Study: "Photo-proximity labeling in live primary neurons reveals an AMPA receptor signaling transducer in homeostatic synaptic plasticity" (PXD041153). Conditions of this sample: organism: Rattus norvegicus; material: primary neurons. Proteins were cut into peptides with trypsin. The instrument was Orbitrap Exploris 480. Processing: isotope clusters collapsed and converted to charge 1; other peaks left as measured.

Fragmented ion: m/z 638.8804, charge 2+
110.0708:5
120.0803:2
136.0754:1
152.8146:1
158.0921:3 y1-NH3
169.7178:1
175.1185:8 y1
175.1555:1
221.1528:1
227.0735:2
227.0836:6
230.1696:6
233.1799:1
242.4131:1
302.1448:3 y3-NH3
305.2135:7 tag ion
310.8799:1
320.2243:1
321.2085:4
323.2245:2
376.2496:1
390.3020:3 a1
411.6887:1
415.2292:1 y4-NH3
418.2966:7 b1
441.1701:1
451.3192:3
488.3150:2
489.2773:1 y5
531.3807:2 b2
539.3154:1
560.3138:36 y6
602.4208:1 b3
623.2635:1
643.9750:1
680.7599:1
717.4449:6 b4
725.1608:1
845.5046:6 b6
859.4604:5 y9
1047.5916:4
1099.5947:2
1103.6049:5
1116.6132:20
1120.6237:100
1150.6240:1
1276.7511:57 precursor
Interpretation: [+304.2071]-ILADAGLGSR
Match confidence: very strong
Modifications: a TMTpro tag on the N-terminus; Molecular formula: C49[13C]7H98N14[15N]2O17; Backbone bonds with an ion: 7 of 9; Neutral mass: 1275.746 Da; Residues whose order the peaks leave open: L7-S9